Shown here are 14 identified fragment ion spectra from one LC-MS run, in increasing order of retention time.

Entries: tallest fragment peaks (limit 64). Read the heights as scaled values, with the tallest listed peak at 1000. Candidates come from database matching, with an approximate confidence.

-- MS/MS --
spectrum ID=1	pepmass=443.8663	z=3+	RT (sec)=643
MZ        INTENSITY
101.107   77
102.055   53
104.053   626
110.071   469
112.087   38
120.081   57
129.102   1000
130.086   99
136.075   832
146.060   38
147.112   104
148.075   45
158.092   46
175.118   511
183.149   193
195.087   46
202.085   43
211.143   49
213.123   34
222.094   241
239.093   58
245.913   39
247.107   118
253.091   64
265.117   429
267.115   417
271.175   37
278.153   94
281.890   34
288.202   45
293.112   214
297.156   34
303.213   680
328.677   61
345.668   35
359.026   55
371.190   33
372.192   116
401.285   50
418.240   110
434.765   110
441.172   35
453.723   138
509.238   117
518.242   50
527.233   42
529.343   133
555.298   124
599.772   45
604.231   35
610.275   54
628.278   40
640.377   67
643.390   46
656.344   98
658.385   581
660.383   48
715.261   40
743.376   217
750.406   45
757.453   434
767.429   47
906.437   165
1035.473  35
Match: MYEYSTHDKR
Probability correct: 99%
Peak annotations: 101.107 -> imm K, 102.055 -> imm E, 104.053 -> imm M, 110.071 -> imm H, 112.087 -> imm R-17, 136.075 -> imm Y, 158.092 -> y1-17, 175.118 -> y1, 253.091 -> int. HD, 265.117 -> int. YE-28, 267.115 -> a2, 278.153 -> y4^2, 293.112 -> int. YE, 303.213 -> y2, 328.677 -> y5^2, 372.192 -> y6^2, 418.240 -> y3, 441.172 -> int. STHD, 453.723 -> y7^2, 509.238 -> y8-18^2, 518.242 -> y8^2, 555.298 -> y4, 599.772 -> y9^2, 656.344 -> y5, 743.376 -> y6, 906.437 -> y7, 1035.473 -> y8

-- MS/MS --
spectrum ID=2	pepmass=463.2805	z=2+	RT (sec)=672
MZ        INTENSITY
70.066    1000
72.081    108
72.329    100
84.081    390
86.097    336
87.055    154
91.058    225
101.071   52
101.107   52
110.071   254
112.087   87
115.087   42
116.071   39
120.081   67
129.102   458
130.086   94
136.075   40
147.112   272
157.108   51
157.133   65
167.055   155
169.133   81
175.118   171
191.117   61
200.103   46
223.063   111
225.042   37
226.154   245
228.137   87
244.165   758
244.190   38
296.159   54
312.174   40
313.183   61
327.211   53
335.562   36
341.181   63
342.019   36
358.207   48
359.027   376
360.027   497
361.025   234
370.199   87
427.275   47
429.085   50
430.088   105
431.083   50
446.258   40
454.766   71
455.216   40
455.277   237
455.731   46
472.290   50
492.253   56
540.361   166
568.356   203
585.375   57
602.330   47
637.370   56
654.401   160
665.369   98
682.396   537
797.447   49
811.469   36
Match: RGIQLNPK
Probability correct: 99%
Peak annotations: 70.066 -> imm P, 84.081 -> imm K-17, 86.097 -> imm L/I, 87.055 -> imm N, 101.071 -> imm Q, 101.107 -> imm K, 112.087 -> imm R-17, 129.102 -> y1-18, 130.086 -> y1-17, 147.112 -> y1, 226.154 -> y2-18, 228.137 -> b4^2, 244.165 -> y2, 327.211 -> b3, 341.181 -> y3-17, 358.207 -> y3, 427.275 -> a4, 454.766 -> parent-17^2, 455.277 -> b4, 540.361 -> a5, 568.356 -> b5, 654.401 -> a6, 665.369 -> b6-17, 682.396 -> b6

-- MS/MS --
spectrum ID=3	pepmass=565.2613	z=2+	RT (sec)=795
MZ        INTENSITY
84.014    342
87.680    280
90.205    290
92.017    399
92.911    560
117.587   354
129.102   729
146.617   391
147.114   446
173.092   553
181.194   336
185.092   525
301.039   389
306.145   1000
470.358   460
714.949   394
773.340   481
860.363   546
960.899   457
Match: ATPSSAYSM(+15.99)AK
Probability correct: 90%
Peak annotations: 129.102 -> y1-18, 147.114 -> y1, 173.092 -> b2, 773.340 -> y7

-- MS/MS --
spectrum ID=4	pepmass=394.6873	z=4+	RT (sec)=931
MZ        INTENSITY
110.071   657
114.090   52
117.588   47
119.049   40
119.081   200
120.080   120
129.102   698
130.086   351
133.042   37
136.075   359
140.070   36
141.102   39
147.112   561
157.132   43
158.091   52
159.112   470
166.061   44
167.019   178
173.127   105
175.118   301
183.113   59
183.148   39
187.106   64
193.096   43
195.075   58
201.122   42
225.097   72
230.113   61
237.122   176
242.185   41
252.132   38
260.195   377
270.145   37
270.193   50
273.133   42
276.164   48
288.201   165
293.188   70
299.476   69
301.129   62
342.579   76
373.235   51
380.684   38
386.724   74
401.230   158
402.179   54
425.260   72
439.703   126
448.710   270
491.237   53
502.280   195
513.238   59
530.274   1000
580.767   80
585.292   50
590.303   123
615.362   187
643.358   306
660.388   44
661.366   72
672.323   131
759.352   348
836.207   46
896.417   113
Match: TQSVTYHSSC(+57.02)HLR
Probability correct: 99%
Peak annotations: 110.071 -> imm H, 133.042 -> imm C(cam), 136.075 -> imm Y, 158.091 -> y1-17, 175.118 -> y1, 230.113 -> b2, 270.193 -> y2-18, 288.201 -> y2, 299.476 -> y7^3, 402.179 -> int. TYH, 425.260 -> y3, 439.703 -> y7-18^2, 448.710 -> y7^2, 580.767 -> y9^2, 585.292 -> y4, 672.323 -> y5, 759.352 -> y6, 896.417 -> y7

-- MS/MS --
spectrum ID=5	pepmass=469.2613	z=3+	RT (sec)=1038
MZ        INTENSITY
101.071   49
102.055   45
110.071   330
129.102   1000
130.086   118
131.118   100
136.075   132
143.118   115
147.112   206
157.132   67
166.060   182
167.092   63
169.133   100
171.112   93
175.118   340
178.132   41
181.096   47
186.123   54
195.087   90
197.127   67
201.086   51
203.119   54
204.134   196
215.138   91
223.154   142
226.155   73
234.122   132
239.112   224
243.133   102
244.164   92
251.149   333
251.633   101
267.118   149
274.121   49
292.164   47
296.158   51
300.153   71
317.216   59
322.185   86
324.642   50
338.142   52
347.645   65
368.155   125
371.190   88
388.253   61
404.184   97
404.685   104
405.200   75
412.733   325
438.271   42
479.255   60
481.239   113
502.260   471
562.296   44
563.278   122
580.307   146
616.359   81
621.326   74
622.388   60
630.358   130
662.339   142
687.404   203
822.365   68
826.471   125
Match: THEIVPVKPTER
Probability correct: 99%
Peak annotations: 102.055 -> imm E, 110.071 -> imm H, 175.118 -> y1, 239.112 -> b2, 251.633 -> y4^2, 368.155 -> b3, 481.239 -> b4, 502.260 -> y4, 562.296 -> b5-18, 580.307 -> b5, 630.358 -> y5, 826.471 -> y7

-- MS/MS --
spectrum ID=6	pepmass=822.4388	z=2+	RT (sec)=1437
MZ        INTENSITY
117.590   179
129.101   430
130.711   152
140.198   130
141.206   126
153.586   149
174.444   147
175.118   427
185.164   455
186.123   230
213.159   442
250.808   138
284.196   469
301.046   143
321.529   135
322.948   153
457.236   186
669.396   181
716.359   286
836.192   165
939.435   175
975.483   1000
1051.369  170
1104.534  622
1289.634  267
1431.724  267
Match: LVAAGKEPMLSKEDR
Probability correct: 90%
Peak annotations: 175.118 -> y1, 185.164 -> a2, 186.123 -> int. GK, 213.159 -> b2, 284.196 -> b3, 669.396 -> b7, 716.359 -> y13^2, 975.483 -> y8, 1104.534 -> y9, 1289.634 -> y11, 1431.724 -> y13

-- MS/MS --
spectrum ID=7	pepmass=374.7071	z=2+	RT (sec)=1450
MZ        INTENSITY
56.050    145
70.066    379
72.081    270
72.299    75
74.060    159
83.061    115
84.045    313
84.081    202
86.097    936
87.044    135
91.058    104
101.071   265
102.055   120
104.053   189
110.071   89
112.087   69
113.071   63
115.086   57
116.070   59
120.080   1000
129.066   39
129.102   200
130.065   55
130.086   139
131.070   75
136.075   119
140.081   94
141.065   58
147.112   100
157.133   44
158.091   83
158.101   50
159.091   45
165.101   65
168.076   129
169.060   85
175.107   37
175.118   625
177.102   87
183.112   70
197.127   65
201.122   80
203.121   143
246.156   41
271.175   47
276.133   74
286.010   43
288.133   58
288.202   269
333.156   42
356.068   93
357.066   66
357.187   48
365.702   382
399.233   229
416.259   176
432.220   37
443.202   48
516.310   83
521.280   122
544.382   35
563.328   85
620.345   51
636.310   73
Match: GFQVAAR
Probability correct: 85%
Alternatives: another sequence or form (15%)
Peak annotations: 72.081 -> imm V, 84.045 -> imm Q-17, 101.071 -> imm Q, 112.087 -> imm R-17, 120.080 -> imm F, 158.091 -> y1-17, 175.118 -> y1, 177.102 -> a2, 246.156 -> y2, 333.156 -> b3, 365.702 -> parent-18^2, 399.233 -> y4-17, 416.259 -> y4, 432.220 -> b4

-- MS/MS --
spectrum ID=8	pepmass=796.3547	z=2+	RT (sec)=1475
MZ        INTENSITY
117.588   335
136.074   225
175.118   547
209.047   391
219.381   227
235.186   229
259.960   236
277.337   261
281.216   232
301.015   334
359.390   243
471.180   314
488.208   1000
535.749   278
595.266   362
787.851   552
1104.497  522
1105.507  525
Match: RSEDLHVC(+57.02)PYC(+57.02)R
Probability correct: 90%
Peak annotations: 136.074 -> imm Y, 175.118 -> y1, 471.180 -> b4-17, 488.208 -> b4, 595.266 -> y4, 787.851 -> parent-17^2, 1104.497 -> y8, 1105.507 -> y8 isotope

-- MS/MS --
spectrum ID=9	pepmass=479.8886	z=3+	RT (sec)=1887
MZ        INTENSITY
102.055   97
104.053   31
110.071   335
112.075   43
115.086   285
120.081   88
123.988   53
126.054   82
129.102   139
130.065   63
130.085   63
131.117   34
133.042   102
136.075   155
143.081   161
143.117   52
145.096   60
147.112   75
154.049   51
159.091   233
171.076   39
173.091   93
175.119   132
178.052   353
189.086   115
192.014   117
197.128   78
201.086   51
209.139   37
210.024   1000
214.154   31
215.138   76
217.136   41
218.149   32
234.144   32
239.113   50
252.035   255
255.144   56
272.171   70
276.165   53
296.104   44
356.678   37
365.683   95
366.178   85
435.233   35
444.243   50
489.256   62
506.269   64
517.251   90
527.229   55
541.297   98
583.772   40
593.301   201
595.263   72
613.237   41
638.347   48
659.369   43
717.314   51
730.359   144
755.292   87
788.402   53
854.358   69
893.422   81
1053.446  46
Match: AAELC(+57.02)YHSAYPR
Probability correct: 99%
Peak annotations: 102.055 -> imm E, 110.071 -> imm H, 115.086 -> a2, 133.042 -> imm C(cam), 136.075 -> imm Y, 143.081 -> b2, 175.119 -> y1, 255.144 -> y2-17, 272.171 -> y2, 356.678 -> y6-18^2, 365.683 -> y6^2, 435.233 -> y3, 506.269 -> y4, 527.229 -> y8^2, 583.772 -> y9^2, 593.301 -> y5, 730.359 -> y6, 893.422 -> y7, 1053.446 -> y8

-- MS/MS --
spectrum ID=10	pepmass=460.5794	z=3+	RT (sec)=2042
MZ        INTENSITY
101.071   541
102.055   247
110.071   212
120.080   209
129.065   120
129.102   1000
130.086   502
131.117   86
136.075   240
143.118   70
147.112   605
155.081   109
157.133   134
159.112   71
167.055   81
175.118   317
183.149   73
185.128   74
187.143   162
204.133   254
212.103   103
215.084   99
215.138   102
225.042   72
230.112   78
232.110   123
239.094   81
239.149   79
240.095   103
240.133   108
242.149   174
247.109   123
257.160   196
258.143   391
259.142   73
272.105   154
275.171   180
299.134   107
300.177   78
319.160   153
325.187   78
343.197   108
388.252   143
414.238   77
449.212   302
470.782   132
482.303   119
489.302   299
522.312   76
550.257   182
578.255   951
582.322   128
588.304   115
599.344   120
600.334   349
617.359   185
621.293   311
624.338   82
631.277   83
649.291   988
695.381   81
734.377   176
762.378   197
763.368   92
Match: RYEEALQTLQK selected as M+1
Probability correct: 90%
Peak annotations: 101.071 -> imm Q, 102.055 -> imm E, 129.102 -> y1-18, 130.086 -> y1-17, 136.075 -> imm Y, 147.112 -> y1, 157.133 -> int. AL-28, 185.128 -> int. AL, 187.143 -> int. TL-28, 212.103 -> int. QT-18, 215.138 -> int. TL, 230.112 -> int. QT, 242.149 -> int. LQ, 257.160 -> y2-18, 258.143 -> y2-17, 275.171 -> y2, 300.177 -> y5-18^2, 325.187 -> int. LQT-18, 343.197 -> int. LQT, 388.252 -> y3, 449.212 -> b3, 489.302 -> y4, 550.257 -> a4, 578.255 -> b4, 599.344 -> y5-18, 600.334 -> y5-17, 617.359 -> y5, 621.293 -> a5, 631.277 -> b5-18, 649.291 -> b5, 734.377 -> a6, 762.378 -> b6

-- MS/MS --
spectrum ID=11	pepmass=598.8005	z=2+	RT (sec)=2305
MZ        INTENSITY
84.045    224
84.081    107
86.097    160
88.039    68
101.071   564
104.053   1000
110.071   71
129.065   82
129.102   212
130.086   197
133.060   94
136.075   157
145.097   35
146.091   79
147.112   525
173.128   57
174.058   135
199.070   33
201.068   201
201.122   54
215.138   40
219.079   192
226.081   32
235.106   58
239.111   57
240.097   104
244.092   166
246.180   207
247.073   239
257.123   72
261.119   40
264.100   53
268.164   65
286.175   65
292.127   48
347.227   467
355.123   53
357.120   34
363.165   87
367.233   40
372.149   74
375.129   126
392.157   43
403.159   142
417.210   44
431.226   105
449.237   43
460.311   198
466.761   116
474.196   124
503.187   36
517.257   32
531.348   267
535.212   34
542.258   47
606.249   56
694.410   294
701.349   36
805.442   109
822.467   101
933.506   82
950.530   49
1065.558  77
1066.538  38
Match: MDQQYAITVK
Probability correct: 99%
Peak annotations: 84.045 -> imm Q-17, 84.081 -> imm K-17, 86.097 -> imm L/I, 88.039 -> imm D, 101.071 -> imm Q, 104.053 -> imm M, 129.102 -> y1-18, 130.086 -> y1-17, 136.075 -> imm Y, 147.112 -> y1, 173.128 -> int. TV-28, 201.122 -> int. TV, 215.138 -> int. IT, 219.079 -> a2, 235.106 -> int. YA, 244.092 -> int. DQ, 246.180 -> y2, 247.073 -> b2, 257.123 -> int. QQ, 268.164 -> int. AIT-18, 286.175 -> int. AIT, 292.127 -> int. QY, 347.227 -> y3, 357.120 -> b3-18, 363.165 -> int. QYA, 372.149 -> int. DQQ, 375.129 -> b3, 449.237 -> int. YAIT, 460.311 -> y4, 466.761 -> y8-18^2, 503.187 -> b4, 531.348 -> y5, 535.212 -> int. DQQY, 694.410 -> y6, 805.442 -> y7-17, 822.467 -> y7, 933.506 -> y8-17, 950.530 -> y8, 1065.558 -> y9

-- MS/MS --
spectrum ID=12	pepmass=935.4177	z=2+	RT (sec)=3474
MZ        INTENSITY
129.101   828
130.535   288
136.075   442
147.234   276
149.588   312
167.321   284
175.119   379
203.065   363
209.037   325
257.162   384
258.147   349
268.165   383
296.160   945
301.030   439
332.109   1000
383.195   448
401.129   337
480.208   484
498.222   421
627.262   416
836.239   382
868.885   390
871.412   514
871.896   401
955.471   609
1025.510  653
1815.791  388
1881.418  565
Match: (-17.03)-QALSDESMAYC(+57.02)DKLQK
Probability correct: 90%
Peak annotations: 129.101 -> y1-18, 136.075 -> imm Y, 257.162 -> y2-18, 258.147 -> y2-17, 268.165 -> a3, 296.160 -> b3, 332.109 -> int. SDE, 383.195 -> b4, 480.208 -> b5-18, 498.222 -> b5, 627.262 -> b6, 1025.510 -> y8

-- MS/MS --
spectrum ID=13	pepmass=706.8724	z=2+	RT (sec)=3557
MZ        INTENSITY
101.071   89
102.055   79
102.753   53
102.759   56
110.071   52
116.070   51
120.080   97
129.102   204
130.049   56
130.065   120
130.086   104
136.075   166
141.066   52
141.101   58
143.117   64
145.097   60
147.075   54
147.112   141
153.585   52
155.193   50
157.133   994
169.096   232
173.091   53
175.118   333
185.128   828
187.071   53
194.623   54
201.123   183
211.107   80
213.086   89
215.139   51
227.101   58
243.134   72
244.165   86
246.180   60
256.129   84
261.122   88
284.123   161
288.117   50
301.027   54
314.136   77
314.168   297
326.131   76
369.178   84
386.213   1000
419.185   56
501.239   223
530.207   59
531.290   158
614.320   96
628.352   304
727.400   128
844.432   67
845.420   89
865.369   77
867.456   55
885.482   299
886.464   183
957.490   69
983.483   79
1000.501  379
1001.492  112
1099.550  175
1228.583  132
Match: AIEVDGTLIDGPGR
Probability correct: 99%
Peak annotations: 102.055 -> imm E, 157.133 -> a2, 175.118 -> y1, 185.128 -> b2, 215.139 -> int. TL, 243.134 -> int. IE, 314.168 -> b3, 386.213 -> y4, 501.239 -> y5, 614.320 -> y6, 727.400 -> y7, 867.456 -> y9-18, 885.482 -> y9, 983.483 -> y10-17, 1000.501 -> y10

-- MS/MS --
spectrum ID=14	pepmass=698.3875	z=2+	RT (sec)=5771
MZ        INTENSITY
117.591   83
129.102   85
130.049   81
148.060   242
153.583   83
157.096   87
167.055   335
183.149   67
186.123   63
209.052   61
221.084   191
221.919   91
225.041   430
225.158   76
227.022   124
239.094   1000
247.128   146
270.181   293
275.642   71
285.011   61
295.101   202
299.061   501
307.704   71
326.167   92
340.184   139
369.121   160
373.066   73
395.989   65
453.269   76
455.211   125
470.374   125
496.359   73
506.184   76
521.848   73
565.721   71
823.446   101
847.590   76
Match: GVLVDPIELNVVE
Probability correct: 90%
Peak annotations: 129.102 -> a2, 130.049 -> y1-18, 148.060 -> y1, 157.096 -> b2, 247.128 -> y2, 270.181 -> b3, 823.446 -> b8

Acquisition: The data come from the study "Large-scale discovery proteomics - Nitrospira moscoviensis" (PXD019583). This sample is of Nitrospira moscoviensis origin. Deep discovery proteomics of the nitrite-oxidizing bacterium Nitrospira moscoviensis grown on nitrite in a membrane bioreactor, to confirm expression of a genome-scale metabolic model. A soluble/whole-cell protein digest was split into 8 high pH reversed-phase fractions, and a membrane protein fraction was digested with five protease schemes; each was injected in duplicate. Experimental condition: run type: fraction series; strain: M-1; genome: NZ_CP011801.1; material: cells; medium: NOB mineral salts medium with nitrite; setting: membrane bioreactor, steady state; extract: soluble protein fraction, high pH reversed-phase fractionated; fraction: high pH fraction 3. The proteins had been digested by trypsin. Acquisition was done on Q Exactive.